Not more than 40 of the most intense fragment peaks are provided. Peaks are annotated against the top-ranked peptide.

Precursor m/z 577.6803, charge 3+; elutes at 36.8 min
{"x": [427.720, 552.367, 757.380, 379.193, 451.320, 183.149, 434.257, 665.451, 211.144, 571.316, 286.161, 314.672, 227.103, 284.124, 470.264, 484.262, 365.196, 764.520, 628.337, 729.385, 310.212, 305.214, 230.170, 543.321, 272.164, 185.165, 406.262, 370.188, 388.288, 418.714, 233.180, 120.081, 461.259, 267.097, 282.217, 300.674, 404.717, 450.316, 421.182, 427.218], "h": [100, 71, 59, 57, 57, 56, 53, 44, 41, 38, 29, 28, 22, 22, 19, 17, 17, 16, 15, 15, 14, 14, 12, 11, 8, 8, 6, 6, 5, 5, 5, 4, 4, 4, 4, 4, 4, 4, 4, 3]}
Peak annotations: internal PL-CO at 183.149 | internal PL at 211.144 | internal EP at 227.103 | internal GEP at 284.124 | b2++ at 286.161 | intact tag at 305.214 | internal PLV at 310.212 | b3++ at 314.672 | b4-H2O++ at 370.188 | b4++ at 379.193 | a1+ at 406.262 | b5-H2O++ at 418.714 | internal HGEP at 421.182 | b5++ at 427.720 | b1+ at 434.257 | y1+ at 451.320 | b6++ at 484.262 | a2+ at 543.321 | y2+ at 552.367 | b2+ at 571.316 | b3+ at 628.337 | y3+ at 665.451 | a4+ at 729.385 | b4+ at 757.380 | y4+ at 764.520
Candidates, best first: {"[+304.2071]-EHGEPLVITK[+304.2071]": "99%"}
Modified residues: a TMTpro tag on the N-terminus and a TMTpro tag on K10; Error: -1.9 ppm; Explained intensity: 88%; Bonds covered: 9 of 9; Protein: Shroom family member 2 (Shroom2, A0ABK0LPP2); Taxon: Rattus norvegicus; Measured neutral mass: 1730.019 Da; Residues the ladder does not order: none

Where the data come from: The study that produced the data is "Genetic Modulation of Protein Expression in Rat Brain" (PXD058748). The material is from Rattus norvegicus. The sample: material: whole brain. Digestion was done with trypsin. MS/MS on Orbitrap Fusion, fragmentation by HCD.